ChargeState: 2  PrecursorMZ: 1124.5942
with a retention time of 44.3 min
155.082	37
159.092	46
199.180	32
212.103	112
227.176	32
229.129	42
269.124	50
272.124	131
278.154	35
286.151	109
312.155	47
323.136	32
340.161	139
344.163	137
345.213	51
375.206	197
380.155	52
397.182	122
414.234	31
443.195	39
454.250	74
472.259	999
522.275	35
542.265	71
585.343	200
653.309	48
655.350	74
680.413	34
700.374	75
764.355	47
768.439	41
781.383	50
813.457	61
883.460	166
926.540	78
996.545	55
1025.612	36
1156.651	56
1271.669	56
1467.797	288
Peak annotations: 155.082 [internal GP], 199.180 [internal LL-CO], 212.103 [internal PN], 227.176 [internal LL], 269.124 [internal GPN], 272.124 [b3], 278.154 [y2], 312.155 [internal PVD], 340.161 [internal PNQ], 375.206 [y3], 397.182 [internal GPNQ], 443.195 [internal PVDM], 454.250 [y4-H2O], 472.259 [y4], 542.265 [internal PVDMV], 585.343 [y5], 655.350 [internal PVDMVL], 700.374 [y6], 764.355 [b8-NH3], 781.383 [b8], 813.457 [y7], 926.540 [y8], 1025.612 [y9], 1156.651 [y10], 1271.669 [y11], 1467.797 [y13]
Matches: {"GDVLGPNQPVDMVLLDIPPMK": "almost certain"}
Modified residues: none
Elemental formula: C100H166N24O30S2
Monoisotopic mass: 2247.1643 Da
Mass error: +4.2 ppm
Intensity explained: 78%
Bonds covered: 12 of 20
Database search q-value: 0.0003
Protein: Malate dehydrogenase (M513_08209, A0A085N797)
Residues: 27-47
Species: Trichuris suis
Observed mass: 2247.174 Da
Order not shown by the fragments: G1-V3, L4-Q8, P9-V10, M20-K21

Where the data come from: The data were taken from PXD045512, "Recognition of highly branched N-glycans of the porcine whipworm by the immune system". organism=Trichuris suis. SDS-PAGE band excised, reduced, alkylated, in-gel trypsin digestion; nano-LC on Acclaim PepMap C18 (25 cm) with acetonitrile/formic acid gradient; Q Exactive HF Orbitrap, positive mode, top-10 HCD data-dependent acquisition. Digestion protease: trypsin.